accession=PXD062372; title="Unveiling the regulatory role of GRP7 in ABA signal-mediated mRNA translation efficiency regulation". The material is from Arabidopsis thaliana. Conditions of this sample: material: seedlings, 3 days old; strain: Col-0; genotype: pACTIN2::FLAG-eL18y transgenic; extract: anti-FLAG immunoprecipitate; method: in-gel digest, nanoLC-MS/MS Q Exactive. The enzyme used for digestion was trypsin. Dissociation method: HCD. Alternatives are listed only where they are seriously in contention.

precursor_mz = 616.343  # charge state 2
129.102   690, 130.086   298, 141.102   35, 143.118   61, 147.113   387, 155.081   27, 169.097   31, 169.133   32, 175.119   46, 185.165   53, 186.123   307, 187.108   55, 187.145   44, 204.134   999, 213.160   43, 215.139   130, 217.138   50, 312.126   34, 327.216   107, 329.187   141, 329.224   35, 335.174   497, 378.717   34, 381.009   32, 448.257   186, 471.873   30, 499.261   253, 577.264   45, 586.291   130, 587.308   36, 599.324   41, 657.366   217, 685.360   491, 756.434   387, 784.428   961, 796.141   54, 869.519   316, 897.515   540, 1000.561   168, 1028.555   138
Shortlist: {"GLRGDSVVLMGK": "very high"}
Modifications: none
Intensity explained: 89%
Stretches of unproven order: G1-R3, G4-D5
Explained peaks: 129.10 (y1-H2O), 130.09 (y1-NH3), 143.12 (a2), 147.11 (y1), 185.17 (internal-VL-CO), 186.12 (y2-H2O), 187.11 (y2-NH3), 204.13 (y2), 213.16 (internal-VL), 327.22 (b3), 335.17 (y3), 448.26 (y4), 499.26 (b5), 586.29 (b6), 657.37 (a7), 685.36 (b7), 756.43 (a8), 784.43 (b8), 869.52 (a9), 897.52 (b9), 1000.56 (a10), 1028.56 (b10)